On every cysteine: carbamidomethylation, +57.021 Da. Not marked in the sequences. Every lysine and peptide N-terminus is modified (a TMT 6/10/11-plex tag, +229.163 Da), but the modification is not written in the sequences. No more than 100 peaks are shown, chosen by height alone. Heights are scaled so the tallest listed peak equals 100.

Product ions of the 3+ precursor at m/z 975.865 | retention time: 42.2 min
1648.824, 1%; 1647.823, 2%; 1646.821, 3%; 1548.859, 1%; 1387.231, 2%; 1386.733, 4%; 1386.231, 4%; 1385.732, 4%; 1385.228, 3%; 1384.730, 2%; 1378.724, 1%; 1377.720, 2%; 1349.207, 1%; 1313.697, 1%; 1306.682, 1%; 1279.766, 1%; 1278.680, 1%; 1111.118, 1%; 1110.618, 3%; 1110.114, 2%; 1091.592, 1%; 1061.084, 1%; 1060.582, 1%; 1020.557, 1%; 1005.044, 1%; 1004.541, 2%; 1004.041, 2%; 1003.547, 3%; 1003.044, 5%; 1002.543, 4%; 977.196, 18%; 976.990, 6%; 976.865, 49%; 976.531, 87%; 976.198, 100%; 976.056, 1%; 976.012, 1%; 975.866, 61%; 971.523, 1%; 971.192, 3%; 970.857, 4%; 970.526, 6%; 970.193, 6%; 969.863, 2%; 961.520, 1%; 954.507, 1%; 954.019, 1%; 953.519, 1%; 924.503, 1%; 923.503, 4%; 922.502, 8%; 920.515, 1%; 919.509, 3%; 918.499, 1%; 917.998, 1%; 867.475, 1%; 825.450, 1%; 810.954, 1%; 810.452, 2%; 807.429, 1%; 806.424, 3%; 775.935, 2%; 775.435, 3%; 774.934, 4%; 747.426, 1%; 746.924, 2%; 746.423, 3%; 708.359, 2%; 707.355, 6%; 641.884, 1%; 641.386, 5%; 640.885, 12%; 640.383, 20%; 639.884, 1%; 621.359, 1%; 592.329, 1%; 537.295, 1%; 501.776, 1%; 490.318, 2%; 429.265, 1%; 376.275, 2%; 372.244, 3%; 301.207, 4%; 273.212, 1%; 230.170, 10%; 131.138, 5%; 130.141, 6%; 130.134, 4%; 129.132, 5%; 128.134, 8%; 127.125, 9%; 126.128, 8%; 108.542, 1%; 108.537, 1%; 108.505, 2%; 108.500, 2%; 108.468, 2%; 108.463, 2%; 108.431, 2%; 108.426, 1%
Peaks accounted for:
- 376.275: y1 +K
- 490.318: y3 +GG
- 621.359: y4 +M
- 825.450: y6 +GF
- 922.502: y7 +P
- 1279.766: y8 +K
- 640.383: y8++
- 746.423: y10++ +PD
- 1548.859: y11 +G
- 774.934: y11++
- 810.452: y12++ +A
- 867.475: y13++ +N
- 917.998: y14++ +T
- 953.519: y15++ +A
- 1060.582: y17++ +LT
- 1110.114: y18++ +V
- 301.207: b1 +A
- 372.244: b2 +A
- 429.265: b3 +G
- 592.329: b4 +Y
- 707.355: b5 +D
- 806.424: b6 +V
- 919.509: b7 +L
- 1020.557: b8 +T
- 1091.592: b9 +A
- 1306.682: b11 +TN
- 1377.720: b12 +A
- 1646.821: b15 +GPD
- 1002.543: b16++ +K
- 273.212: a1
- 1278.680: a11
- 969.863: prec-H2O+++
- 970.193: prec-NH3+++
- 975.866: prec+++
- 230.170: tag ion
- 126.128: reporter ion
- 127.125: reporter ion
- 128.134: reporter ion
- 129.132: reporter ion
- 130.134: reporter ion
- 130.141: reporter ion
- 131.138: reporter ion
- 640.885: y8++ isotope
- 641.386: y8++ 2nd isotope
- 641.884: y8++ 3rd isotope
- 708.359: b5 isotope
- 746.924: y10++ isotope
- 747.426: y10++ 2nd isotope
- 775.435: y11++ isotope
- 775.935: y11++ 2nd isotope
- 807.429: b6 isotope
- 810.954: y12++ isotope
- 918.499: y14++ isotope
- 920.515: b7 isotope
- 923.503: y7 isotope
- 924.503: y7 2nd isotope
- 954.019: y15++ isotope
- 970.526: prec-NH3+++ isotope
- 970.857: prec-NH3+++ 2nd isotope
- 971.192: prec-NH3+++ 3rd isotope
- 976.198: prec+++ isotope
- 976.531: prec+++ 2nd isotope
- 976.865: prec+++ 3rd isotope
- 1003.044: b16++ isotope
- 1003.547: b16++ 2nd isotope
- 1004.041: b16++ 3rd isotope
- 1061.084: y17++ isotope
- 1110.618: y18++ isotope
- 1111.118: y18++ 2nd isotope
- 1378.724: b12 isotope
- 1647.823: b15 isotope
- 1648.824: b15 2nd isotope
Suggested sequence: AAGYDVLTATNAGPDKPGFMGGK
Conf.: 0.99
PTMs: only the fixed ones; Formula: C122[13C]12H212N29[15N]3O38S; Explained intensity: 88%; Backbone bonds with an ion: 19 of 22; Measured neutral mass: 2924.573 Da

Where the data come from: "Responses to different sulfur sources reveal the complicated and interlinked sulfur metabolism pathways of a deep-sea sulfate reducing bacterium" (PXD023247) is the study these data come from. Taxon: Oceanidesulfovibrio marinus. Recorded for this sample: run type: fraction series; strain: CS1; material: cells. The protease here was trypsin. The spectra come from Q Exactive Plus, and fragmentation was by HCD.